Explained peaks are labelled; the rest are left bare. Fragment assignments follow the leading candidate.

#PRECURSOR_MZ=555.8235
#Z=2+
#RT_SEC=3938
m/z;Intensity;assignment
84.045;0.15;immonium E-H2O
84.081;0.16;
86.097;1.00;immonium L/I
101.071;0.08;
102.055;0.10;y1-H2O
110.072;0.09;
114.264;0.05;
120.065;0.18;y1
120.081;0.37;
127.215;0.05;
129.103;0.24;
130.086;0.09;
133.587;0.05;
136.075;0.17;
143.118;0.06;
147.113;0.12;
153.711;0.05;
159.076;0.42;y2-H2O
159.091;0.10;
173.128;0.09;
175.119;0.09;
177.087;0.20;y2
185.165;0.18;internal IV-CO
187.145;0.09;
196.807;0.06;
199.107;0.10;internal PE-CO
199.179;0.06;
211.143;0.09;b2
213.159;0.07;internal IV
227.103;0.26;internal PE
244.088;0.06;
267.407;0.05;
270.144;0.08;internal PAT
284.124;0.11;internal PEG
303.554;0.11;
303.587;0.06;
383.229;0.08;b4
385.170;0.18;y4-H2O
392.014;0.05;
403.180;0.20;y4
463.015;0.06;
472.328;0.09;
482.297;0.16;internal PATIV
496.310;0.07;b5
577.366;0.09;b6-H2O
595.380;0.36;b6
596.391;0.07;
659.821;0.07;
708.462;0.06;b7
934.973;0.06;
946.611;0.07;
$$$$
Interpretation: IPATIVLPEGT (prob. 99%)
PTMs: none; Molecular formula: C51H87N11O16; Mass error: -0.7 ppm; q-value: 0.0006; Organism: Bos taurus

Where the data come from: Species of origin: Bos taurus. The protease used was trypsin. Run on Q Exactive HF.